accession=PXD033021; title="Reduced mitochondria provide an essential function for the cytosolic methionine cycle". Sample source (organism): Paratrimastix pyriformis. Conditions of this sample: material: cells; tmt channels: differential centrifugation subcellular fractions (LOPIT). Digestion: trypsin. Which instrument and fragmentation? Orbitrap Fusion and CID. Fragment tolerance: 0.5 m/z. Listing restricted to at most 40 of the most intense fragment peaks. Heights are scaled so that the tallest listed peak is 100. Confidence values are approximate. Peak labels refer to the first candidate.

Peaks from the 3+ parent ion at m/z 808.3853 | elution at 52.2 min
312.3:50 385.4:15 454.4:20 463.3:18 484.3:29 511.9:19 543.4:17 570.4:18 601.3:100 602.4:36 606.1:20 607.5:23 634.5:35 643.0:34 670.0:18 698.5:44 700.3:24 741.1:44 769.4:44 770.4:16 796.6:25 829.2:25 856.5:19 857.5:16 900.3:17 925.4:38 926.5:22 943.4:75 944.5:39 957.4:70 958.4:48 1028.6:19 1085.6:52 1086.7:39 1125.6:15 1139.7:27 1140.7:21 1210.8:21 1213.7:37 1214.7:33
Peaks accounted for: 312.3 (y2 +HR) | 484.3 (y4 +GD) | 700.3 (y6 +TD) | 829.2 (y7 +E) | 900.3 (y8 +A) | 957.4 (y9 +G) | 1028.6 (y10 +A) | 1085.6 (y11 +G) | 543.4 (y11++) | 1213.7 (y13 +GA) | 607.5 (y13++) | 643.0 (y14++ +A) | 741.1 (y16++ +PV) | 601.3 (b4) | 769.4 (b6 +PA) | 856.5 (b7 +S) | 943.4 (b8 +S) | 1139.7 (b10 +PV) | 1210.8 (b11 +A) | 606.1 (b11++) | 634.5 (b12++ +G) | 670.0 (b13++ +A) | 698.5 (b14++ or b5) | 602.4 (b4 iso1) | 770.4 (b6 iso1) | 944.5 (b8 iso1) | 958.4 (y9 iso1) | 1086.7 (y11 iso1) | 1140.7 (b10 iso1) | 1214.7 (y13 iso1)
Matches:
1. (tmt)-GDQAPASSPVAGAGAGAETDGDHR, 0.99
Mods: a TMT 6/10/11-plex tag on the N-terminus
Molecular formula: C95[13C]4H156N31[15N]O39
Theoretical neutral mass: 2422.1312 Da
Mass error: +1.2 ppm
Bond coverage: 15 of 23
Protein: U4/U6.U5 tri-snRNP-associated protein 1 (PAPYR_5853, A0ABQ8UGU2)
Species: Paratrimastix pyriformis
Observed mass: 2422.134 Da
Residues whose order the peaks leave open: G1-A4, P5-A6, P9-V10, T19-D20, G21-D22, H23-R24